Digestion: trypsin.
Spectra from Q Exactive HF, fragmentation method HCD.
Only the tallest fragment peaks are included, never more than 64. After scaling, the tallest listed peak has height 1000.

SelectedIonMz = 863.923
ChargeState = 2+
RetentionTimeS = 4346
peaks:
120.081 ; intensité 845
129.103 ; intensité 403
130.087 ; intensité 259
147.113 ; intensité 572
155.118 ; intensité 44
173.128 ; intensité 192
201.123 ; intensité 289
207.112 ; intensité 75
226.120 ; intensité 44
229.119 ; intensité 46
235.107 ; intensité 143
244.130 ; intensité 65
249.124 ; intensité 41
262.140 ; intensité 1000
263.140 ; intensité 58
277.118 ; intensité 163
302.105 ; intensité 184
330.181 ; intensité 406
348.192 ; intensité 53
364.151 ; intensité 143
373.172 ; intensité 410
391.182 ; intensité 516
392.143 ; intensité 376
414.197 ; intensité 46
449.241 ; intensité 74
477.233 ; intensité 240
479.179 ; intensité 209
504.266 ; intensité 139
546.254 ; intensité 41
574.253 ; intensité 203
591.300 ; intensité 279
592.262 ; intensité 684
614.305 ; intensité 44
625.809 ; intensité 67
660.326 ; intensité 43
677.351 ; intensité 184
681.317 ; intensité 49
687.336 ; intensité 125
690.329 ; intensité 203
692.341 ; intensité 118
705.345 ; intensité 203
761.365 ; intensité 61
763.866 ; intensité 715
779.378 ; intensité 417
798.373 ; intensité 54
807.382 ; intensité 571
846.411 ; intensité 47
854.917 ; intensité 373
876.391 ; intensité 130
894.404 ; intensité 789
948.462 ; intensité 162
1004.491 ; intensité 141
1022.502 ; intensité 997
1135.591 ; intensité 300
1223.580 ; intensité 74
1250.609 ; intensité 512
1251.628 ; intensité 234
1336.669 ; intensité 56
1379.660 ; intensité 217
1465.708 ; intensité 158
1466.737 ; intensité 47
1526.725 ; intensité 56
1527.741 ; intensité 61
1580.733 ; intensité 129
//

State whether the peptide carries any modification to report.
Negative.

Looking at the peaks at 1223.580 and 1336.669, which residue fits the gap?
The observed gap, 113.089, agrees with the residue mass of leucine or isoleucine (L/I), 113.084.

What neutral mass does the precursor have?
By the relation M = (m/z − 1.00728) × 2, M is 1725.831 Da.

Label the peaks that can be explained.
- y_2, 262.140
- y_9, 1022.502
- imm. F, 120.081
- y_8, 894.404
- y_13 2+, 763.866
- b_5, 592.262
- y_1, 147.113
- y_14 2+, 807.382
- y_3, 391.182
- y_11, 1250.609
- y_7, 779.378
- y_3-H2O, 373.172
- b_3-H2O, 330.181
- y_1-H2O, 129.103
- internal FED, 392.143
- prec-H2O 2+, 854.917
- y_10, 1135.591
- b_2, 201.123
- y_5, 591.300
- y_1-NH3, 130.087
- b_4, 477.233
- y_12, 1379.660
- internal SFED, 479.179
- b_5-H2O, 574.253
- y_12 2+, 690.329
- b_6, 705.345
- a_2, 173.128
- a_6, 677.351
- internal FE, 277.118
- b_8, 948.462
- b_13, 1465.708
- internal SFE, 364.151
- internal SF, 235.107
- y_9-H2O, 1004.491
- y_4, 504.266
- y_8-H2O, 876.391
- b_14, 1580.733
- b_6-H2O, 687.336
- y_6, 692.341
- internal SF-CO, 207.112
- b_11, 1223.580
- a_4, 449.241
- y_11 2+, 625.809
- y_2-H2O, 244.130
- y_7-H2O, 761.365
- b_12, 1336.669
- y_13, 1526.725
- y_14-H2O 2+, 798.373
- b_3, 348.192
- internal DI, 229.119
- b_12-NH3 2+, 660.326
- internal FE-CO, 249.124

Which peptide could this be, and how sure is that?
LSFEDIKDSTSIEDK (confidence 0.99)

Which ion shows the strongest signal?
m/z 262.140 is identified as y_2, representing the last 2 residues (DK), charge 1+.

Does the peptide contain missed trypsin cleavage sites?
Uncut after K7; total 1.

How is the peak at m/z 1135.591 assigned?
m/z 1135.591 represents y_10, namely the last 10 residues (IKDSTSIEDK), charge 1+.